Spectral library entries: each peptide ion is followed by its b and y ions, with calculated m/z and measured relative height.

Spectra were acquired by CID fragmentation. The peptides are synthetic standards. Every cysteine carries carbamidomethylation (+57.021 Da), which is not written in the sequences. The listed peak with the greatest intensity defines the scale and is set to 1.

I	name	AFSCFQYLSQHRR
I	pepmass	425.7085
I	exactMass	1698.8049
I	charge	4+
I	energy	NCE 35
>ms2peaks
m_z=480.262, int=1.00, annotation=y7++
m_z=494.574, int=0.94, annotation=y11+++
m_z=398.730, int=0.38, annotation=y6++
m_z=342.188, int=0.19, annotation=y5++
m_z=544.291, int=0.16, annotation=y8++
m_z=466.175, int=0.11, annotation=b4
m_z=412.220, int=0.11, annotation=y9+++
m_z=219.113, int=0.10, annotation=b2
m_z=543.597, int=0.09, annotation=y12+++
m_z=320.510, int=0.07, annotation=y7+++
m_z=509.238, int=0.06, annotation=b12+++
m_z=613.244, int=0.06, annotation=b5
m_z=175.119, int=0.05, annotation=y1
m_z=363.197, int=0.05, annotation=y8+++
m_z=617.826, int=0.05, annotation=y9++
m_z=741.302, int=0.04, annotation=b6
m_z=741.357, int=0.04, annotation=y11++
m_z=199.451, int=0.03, annotation=y4+++
m_z=468.279, int=0.02, annotation=y3
m_z=266.156, int=0.02, annotation=y6+++
m_z=596.338, int=0.02, annotation=y4
m_z=904.366, int=0.02, annotation=b7
m_z=306.145, int=0.02, annotation=b3
m_z=331.220, int=0.02, annotation=y2
m_z=685.303, int=0.02, annotation=b11++
m_z=228.461, int=0.01, annotation=y5+++
m_z=234.643, int=0.01, annotation=y3++
m_z=697.841, int=0.01, annotation=y10++
m_z=166.114, int=0.01, annotation=y2++
m_z=683.370, int=0.01, annotation=y5
m_z=763.354, int=0.01, annotation=b12++
m_z=1087.576, int=0.01, annotation=y8
m_z=796.454, int=0.01, annotation=y6

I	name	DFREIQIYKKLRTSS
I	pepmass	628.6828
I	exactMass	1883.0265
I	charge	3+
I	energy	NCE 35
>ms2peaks
m_z=691.410, int=1.00, annotation=y6
m_z=563.315, int=0.65, annotation=y5
m_z=819.505, int=0.47, annotation=y7
m_z=902.473, int=0.39, annotation=b7
m_z=789.389, int=0.37, annotation=b6
m_z=1065.536, int=0.27, annotation=b8
m_z=548.246, int=0.26, annotation=b4
m_z=548.330, int=0.26, annotation=y9++
m_z=982.568, int=0.25, annotation=y8
m_z=661.330, int=0.22, annotation=b5
m_z=661.367, int=0.22, annotation=b10++
m_z=491.788, int=0.17, annotation=y8++
m_z=410.256, int=0.15, annotation=y7++
m_z=450.231, int=0.13, annotation=y4
m_z=733.422, int=0.13, annotation=y12++
m_z=395.198, int=0.09, annotation=b6++
m_z=346.208, int=0.09, annotation=y6++
m_z=597.319, int=0.09, annotation=b9++
m_z=717.909, int=0.08, annotation=b11++
m_z=1193.631, int=0.08, annotation=b9
m_z=612.359, int=0.07, annotation=y10++
m_z=795.959, int=0.07, annotation=b12++
m_z=1095.652, int=0.06, annotation=y9
m_z=533.272, int=0.06, annotation=b8++
m_z=668.901, int=0.06, annotation=y11++
m_z=451.740, int=0.05, annotation=b7++
m_z=282.161, int=0.05, annotation=y5++
m_z=846.483, int=0.03, annotation=b13++
m_z=419.204, int=0.03, annotation=b3
m_z=263.103, int=0.03, annotation=b2
m_z=331.169, int=0.02, annotation=b5++
m_z=811.473, int=0.02, annotation=y13++
m_z=294.130, int=0.01, annotation=y3
m_z=193.082, int=0.01, annotation=y2
m_z=210.106, int=0.01, annotation=b3++
m_z=1223.711, int=0.01, annotation=y10
m_z=1465.837, int=0.01, annotation=y12
m_z=1336.795, int=0.01, annotation=y11

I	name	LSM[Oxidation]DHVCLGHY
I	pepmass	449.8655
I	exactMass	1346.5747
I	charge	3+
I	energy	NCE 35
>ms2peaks
m_z=617.753, int=1.00, annotation=y10++
m_z=574.237, int=0.47, annotation=y9++
m_z=583.758, int=0.11, annotation=b10++
m_z=374.676, int=0.08, annotation=y6++
m_z=500.719, int=0.06, annotation=y8++
m_z=649.276, int=0.06, annotation=y5
m_z=600.245, int=0.06, annotation=b5
m_z=201.123, int=0.04, annotation=b2
m_z=489.246, int=0.03, annotation=y4
m_z=350.160, int=0.03, annotation=b6++
m_z=376.162, int=0.02, annotation=y3
m_z=182.081, int=0.02, annotation=y1
m_z=300.626, int=0.02, annotation=b5++
m_z=748.345, int=0.02, annotation=y6
m_z=430.175, int=0.01, annotation=b7++
m_z=443.205, int=0.01, annotation=y7++
m_z=463.186, int=0.01, annotation=b4
m_z=319.140, int=0.01, annotation=y2
m_z=348.159, int=0.01, annotation=b3
m_z=325.142, int=0.01, annotation=y5++
m_z=859.344, int=0.01, annotation=b7
m_z=699.313, int=0.01, annotation=b6
m_z=1029.449, int=0.01, annotation=b9
m_z=885.404, int=0.01, annotation=y7
m_z=1000.431, int=0.01, annotation=y8
m_z=515.228, int=0.01, annotation=b9++
m_z=245.126, int=0.01, annotation=y4++
m_z=972.428, int=0.01, annotation=b8
m_z=188.584, int=0.01, annotation=y3++
m_z=160.074, int=0.01, annotation=y2++

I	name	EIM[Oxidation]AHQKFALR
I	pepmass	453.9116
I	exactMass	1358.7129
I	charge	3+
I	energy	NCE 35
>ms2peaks
m_z=485.783, int=1.00, annotation=y8++
m_z=559.300, int=0.70, annotation=y9++
m_z=506.309, int=0.41, annotation=y4
m_z=634.404, int=0.06, annotation=y5
m_z=253.658, int=0.06, annotation=y4++
m_z=762.462, int=0.05, annotation=y6
m_z=450.264, int=0.04, annotation=y7++
m_z=175.119, int=0.03, annotation=y1
m_z=598.265, int=0.02, annotation=b5
m_z=461.206, int=0.02, annotation=b4
m_z=593.308, int=0.01, annotation=b10++
m_z=501.247, int=0.01, annotation=b8++
m_z=390.169, int=0.01, annotation=b3
m_z=615.842, int=0.01, annotation=y10++
m_z=726.324, int=0.01, annotation=b6
m_z=363.666, int=0.01, annotation=b6++
m_z=536.766, int=0.01, annotation=b9++
m_z=854.419, int=0.01, annotation=b7
m_z=180.124, int=0.01, annotation=y3++
m_z=899.521, int=0.01, annotation=y7
m_z=970.558, int=0.01, annotation=y8
m_z=144.605, int=0.01, annotation=y2++
m_z=1185.609, int=0.01, annotation=b10
m_z=1001.487, int=0.01, annotation=b8

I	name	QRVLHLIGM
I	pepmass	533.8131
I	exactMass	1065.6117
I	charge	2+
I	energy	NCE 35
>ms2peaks
m_z=374.235, int=1.00, annotation=b6++
m_z=430.777, int=0.70, annotation=b7++
m_z=459.288, int=0.49, annotation=b8++
m_z=747.462, int=0.27, annotation=b6
m_z=317.693, int=0.26, annotation=b5++
m_z=634.378, int=0.21, annotation=b5
m_z=497.319, int=0.19, annotation=b4
m_z=433.248, int=0.10, annotation=y4
m_z=249.163, int=0.10, annotation=b4++
m_z=320.164, int=0.09, annotation=y3
m_z=570.307, int=0.08, annotation=y5
m_z=384.235, int=0.07, annotation=b3
m_z=917.568, int=0.05, annotation=b8
m_z=207.080, int=0.04, annotation=y2
m_z=860.547, int=0.03, annotation=b7
m_z=683.391, int=0.03, annotation=y6
m_z=285.167, int=0.03, annotation=b2
m_z=782.459, int=0.02, annotation=y7
m_z=342.199, int=0.01, annotation=y6++
m_z=150.058, int=0.01, annotation=y1
m_z=938.560, int=0.01, annotation=y8

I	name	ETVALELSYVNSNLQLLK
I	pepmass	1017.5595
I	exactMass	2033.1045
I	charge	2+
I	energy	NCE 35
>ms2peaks
m_z=929.541, int=1.00, annotation=y8
m_z=1661.838, int=0.73, annotation=b15
m_z=1278.705, int=0.73, annotation=y11
m_z=373.281, int=0.69, annotation=y3
m_z=1028.610, int=0.54, annotation=y9
m_z=1191.673, int=0.52, annotation=y10
m_z=815.499, int=0.43, annotation=y7
m_z=1105.578, int=0.31, annotation=b10
m_z=1391.789, int=0.31, annotation=y12
m_z=902.514, int=0.30, annotation=y16++
m_z=1520.832, int=0.29, annotation=y13
m_z=1774.922, int=0.26, annotation=b16
m_z=1533.780, int=0.25, annotation=b14
m_z=728.466, int=0.21, annotation=y6
m_z=843.446, int=0.19, annotation=b8
m_z=852.980, int=0.19, annotation=y15++
m_z=1888.006, int=0.17, annotation=b17
m_z=953.038, int=0.16, annotation=y17++
m_z=817.462, int=0.16, annotation=y14++
m_z=756.414, int=0.16, annotation=b7
m_z=1219.620, int=0.15, annotation=b11
m_z=501.340, int=0.15, annotation=y4
m_z=1006.509, int=0.13, annotation=b9
m_z=614.424, int=0.13, annotation=y5
m_z=643.330, int=0.12, annotation=b6
m_z=696.398, int=0.10, annotation=y12++
m_z=514.287, int=0.10, annotation=b5
m_z=1306.652, int=0.10, annotation=b12
m_z=1420.695, int=0.10, annotation=b13
m_z=1633.916, int=0.07, annotation=y14
m_z=401.203, int=0.05, annotation=b4
m_z=596.340, int=0.04, annotation=y10++
m_z=330.166, int=0.03, annotation=b3
m_z=1704.953, int=0.02, annotation=y15

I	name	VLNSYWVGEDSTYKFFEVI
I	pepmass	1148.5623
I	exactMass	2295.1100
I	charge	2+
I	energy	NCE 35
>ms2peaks
m_z=1083.015, int=1.00, annotation=b18++
m_z=1033.481, int=0.83, annotation=b17++
m_z=1434.679, int=0.42, annotation=y12
m_z=968.959, int=0.19, annotation=b16++
m_z=782.445, int=0.18, annotation=y6
m_z=1936.912, int=0.17, annotation=b16
m_z=1133.588, int=0.16, annotation=y9
m_z=1514.680, int=0.16, annotation=b13
m_z=862.446, int=0.15, annotation=b7
m_z=1789.843, int=0.15, annotation=b15
m_z=1048.510, int=0.15, annotation=b9
m_z=763.377, int=0.13, annotation=b6
m_z=945.508, int=0.12, annotation=y7
m_z=1719.826, int=0.12, annotation=y14
m_z=1533.747, int=0.12, annotation=y13
m_z=919.467, int=0.11, annotation=b8
m_z=1046.556, int=0.10, annotation=y8
m_z=1042.486, int=0.09, annotation=y17++
m_z=1250.569, int=0.09, annotation=b11
m_z=1351.616, int=0.08, annotation=b12
m_z=1642.775, int=0.08, annotation=b14
m_z=1248.615, int=0.08, annotation=y10
m_z=1377.657, int=0.08, annotation=y11
m_z=767.377, int=0.06, annotation=y13++
m_z=577.298, int=0.06, annotation=b5
m_z=941.949, int=0.05, annotation=y15++
m_z=895.425, int=0.05, annotation=b15++
m_z=654.350, int=0.04, annotation=y5
m_z=985.465, int=0.04, annotation=y16++
m_z=1163.537, int=0.04, annotation=b10
m_z=360.213, int=0.03, annotation=y3
m_z=689.332, int=0.02, annotation=y11++
m_z=507.281, int=0.02, annotation=y4
m_z=414.235, int=0.01, annotation=b4
m_z=567.297, int=0.01, annotation=y9++
m_z=860.417, int=0.01, annotation=y14++
m_z=1969.922, int=0.01, annotation=y16
m_z=1882.890, int=0.01, annotation=y15

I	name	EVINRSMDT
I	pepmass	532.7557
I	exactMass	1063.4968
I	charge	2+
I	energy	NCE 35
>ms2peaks
m_z=473.227, int=1.00, annotation=b8++
m_z=723.309, int=0.87, annotation=y6
m_z=836.393, int=0.78, annotation=y7
m_z=235.092, int=0.60, annotation=y2
m_z=830.419, int=0.57, annotation=b7
m_z=418.700, int=0.56, annotation=y7++
m_z=229.118, int=0.27, annotation=b2
m_z=609.266, int=0.25, annotation=y5
m_z=945.446, int=0.22, annotation=b8
m_z=453.165, int=0.19, annotation=y4
m_z=612.346, int=0.18, annotation=b5
m_z=699.378, int=0.13, annotation=b6
m_z=456.245, int=0.12, annotation=b4
m_z=366.133, int=0.12, annotation=y3
m_z=342.202, int=0.09, annotation=b3
m_z=468.234, int=0.05, annotation=y8++
m_z=415.713, int=0.03, annotation=b7++
m_z=362.158, int=0.01, annotation=y6++
m_z=305.137, int=0.01, annotation=y5++
m_z=935.461, int=0.01, annotation=y8

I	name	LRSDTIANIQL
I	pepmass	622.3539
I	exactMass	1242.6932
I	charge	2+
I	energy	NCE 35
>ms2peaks
m_z=556.807, int=1.00, annotation=b10++
m_z=984.547, int=0.82, annotation=b9
m_z=492.777, int=0.57, annotation=b9++
m_z=871.463, int=0.41, annotation=b8
m_z=686.383, int=0.34, annotation=b6
m_z=757.420, int=0.27, annotation=b7
m_z=260.160, int=0.26, annotation=y2
m_z=558.325, int=0.17, annotation=y5
m_z=436.235, int=0.14, annotation=b8++
m_z=487.287, int=0.08, annotation=y4
m_z=373.245, int=0.08, annotation=y3
m_z=573.299, int=0.05, annotation=b5
m_z=472.251, int=0.03, annotation=b4
m_z=1112.606, int=0.02, annotation=b10
m_z=270.192, int=0.02, annotation=b2
m_z=671.409, int=0.02, annotation=y6
m_z=974.515, int=0.02, annotation=y9
m_z=565.812, int=0.02, annotation=y10++
m_z=357.224, int=0.01, annotation=b3
m_z=772.456, int=0.01, annotation=y7
m_z=379.214, int=0.01, annotation=b7++
m_z=887.483, int=0.01, annotation=y8
m_z=287.153, int=0.01, annotation=b5++
m_z=1130.616, int=0.01, annotation=y10